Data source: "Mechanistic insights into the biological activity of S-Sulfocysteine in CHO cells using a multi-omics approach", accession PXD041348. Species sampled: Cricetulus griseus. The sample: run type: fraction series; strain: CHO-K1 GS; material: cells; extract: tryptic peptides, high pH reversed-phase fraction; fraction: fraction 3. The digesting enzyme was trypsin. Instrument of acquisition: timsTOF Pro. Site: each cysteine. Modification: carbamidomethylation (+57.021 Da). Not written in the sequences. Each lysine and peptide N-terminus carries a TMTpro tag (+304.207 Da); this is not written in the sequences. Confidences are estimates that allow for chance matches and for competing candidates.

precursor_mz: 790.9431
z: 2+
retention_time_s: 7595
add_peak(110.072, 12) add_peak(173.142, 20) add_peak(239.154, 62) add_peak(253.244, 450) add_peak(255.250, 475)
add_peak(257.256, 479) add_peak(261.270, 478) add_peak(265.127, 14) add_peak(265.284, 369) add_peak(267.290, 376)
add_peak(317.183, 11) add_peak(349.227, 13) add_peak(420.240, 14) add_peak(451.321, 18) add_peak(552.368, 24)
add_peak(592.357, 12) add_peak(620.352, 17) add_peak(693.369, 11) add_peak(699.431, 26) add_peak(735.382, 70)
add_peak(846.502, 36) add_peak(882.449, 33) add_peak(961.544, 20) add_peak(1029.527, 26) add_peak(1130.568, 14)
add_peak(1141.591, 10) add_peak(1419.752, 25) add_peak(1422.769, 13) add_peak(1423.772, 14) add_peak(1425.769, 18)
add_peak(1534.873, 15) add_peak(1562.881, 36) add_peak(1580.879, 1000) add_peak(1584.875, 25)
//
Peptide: DSLDFFTK (confidence 90%)
Elemental formula: C61[13C]14H115N11[15N]4O21 | Monoisotopic mass: 1579.8743 Da | Mass error: -1.7 ppm | Backbone bonds with an ion: 6 of 7 | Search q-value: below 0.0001 | Organism: Cricetulus griseus | Precursor neutral mass: 1579.872 Da
Fragment ions: 1580.88 -> parent+, 735.38 -> b4+, 846.50 -> y4+, 882.45 -> b5+, 699.43 -> y3+, 1029.53 -> b6+, 552.37 -> y2+, 961.54 -> y5+, 451.32 -> y1+, 620.35 -> b3+, 1130.57 -> b7+, 420.24 -> b1+, 592.36 -> a3+